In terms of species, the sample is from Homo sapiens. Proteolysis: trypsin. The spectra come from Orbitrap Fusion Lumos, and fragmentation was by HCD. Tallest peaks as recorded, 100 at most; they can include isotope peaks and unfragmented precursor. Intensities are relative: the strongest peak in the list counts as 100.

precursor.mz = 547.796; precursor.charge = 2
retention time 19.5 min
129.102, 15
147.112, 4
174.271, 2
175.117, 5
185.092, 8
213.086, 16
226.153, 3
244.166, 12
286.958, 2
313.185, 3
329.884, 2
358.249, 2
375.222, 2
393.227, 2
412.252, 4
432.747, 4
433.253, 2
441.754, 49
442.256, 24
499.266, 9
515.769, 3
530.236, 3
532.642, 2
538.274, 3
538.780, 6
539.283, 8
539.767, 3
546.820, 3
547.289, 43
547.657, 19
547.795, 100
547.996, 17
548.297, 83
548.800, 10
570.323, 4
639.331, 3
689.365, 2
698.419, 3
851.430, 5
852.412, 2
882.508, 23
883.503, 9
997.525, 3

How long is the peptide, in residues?
11 residues in total.

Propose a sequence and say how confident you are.
1) PDPSKSAPAPK (99%)

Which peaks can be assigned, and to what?
129.102 → y1-H2O
147.112 → y1
185.092 → a2
213.086 → b2
226.153 → y2-H2O
244.166 → y2
313.185 → internal-PSK
393.227 → y8++
412.252 → y4
432.747 → y9-H2O++
441.754 → y9++
442.256 → y9++ iso1
499.266 → y10++
538.780 → precursor-H2O++
539.283 → precursor-NH3++
547.795 → precursor++
548.297 → precursor++ iso1
548.800 → precursor++ iso2
570.323 → y6
698.419 → y7
851.430 → b9
882.508 → y9
997.525 → y10

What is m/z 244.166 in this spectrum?
Peak at m/z 244.166, assigned y2: the last 2 residues (PK), charge 1+.

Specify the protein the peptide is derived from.
Histone H2B type 3-B (H2BC26, Q8N257), residues 2 to 12.

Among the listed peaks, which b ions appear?
b2 and b9.

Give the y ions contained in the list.
y1, y2, y4, y6, y7, y8, y9 and y10.